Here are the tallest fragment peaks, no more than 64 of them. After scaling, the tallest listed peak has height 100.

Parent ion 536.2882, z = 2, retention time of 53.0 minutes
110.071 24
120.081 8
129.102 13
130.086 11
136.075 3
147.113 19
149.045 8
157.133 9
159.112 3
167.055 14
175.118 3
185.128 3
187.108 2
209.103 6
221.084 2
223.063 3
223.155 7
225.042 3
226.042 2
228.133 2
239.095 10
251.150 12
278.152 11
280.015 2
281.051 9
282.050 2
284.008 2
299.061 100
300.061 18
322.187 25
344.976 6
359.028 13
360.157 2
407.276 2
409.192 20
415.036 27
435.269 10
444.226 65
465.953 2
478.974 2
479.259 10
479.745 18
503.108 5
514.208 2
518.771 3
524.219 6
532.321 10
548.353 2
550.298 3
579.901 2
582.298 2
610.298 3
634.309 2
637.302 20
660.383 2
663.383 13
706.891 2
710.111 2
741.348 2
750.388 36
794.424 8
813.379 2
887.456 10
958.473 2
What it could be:
#1 LAHLLDMMK 0.99
Modified residues: none | Calculated mass: 1070.5617 Da | Organism: Homo sapiens | Order taken from the database: none
Marked peaks: 147.113 is y1, 278.152 is y2, 409.192 is y3, 524.219 is y4, 637.302 is y5, 750.388 is y6, 444.226 is y7++, 479.745 is y8++, 185.128 is b2, 322.187 is b3, 435.269 is b4, 548.353 is b5, 663.383 is b6, 794.424 is b7, 129.102 is y1-H2O, 130.086 is y1-NH3, 157.133 is a2, 407.276 is a4, 209.103 is internal-AH, 223.155 is internal-HL-CO, 251.150 is internal-HL, 360.157 is internal-LDM, 479.259 is internal-HLLD, 110.071 is immonium H

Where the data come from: The sample under study is from Homo sapiens. Fragmentation mode: HCD.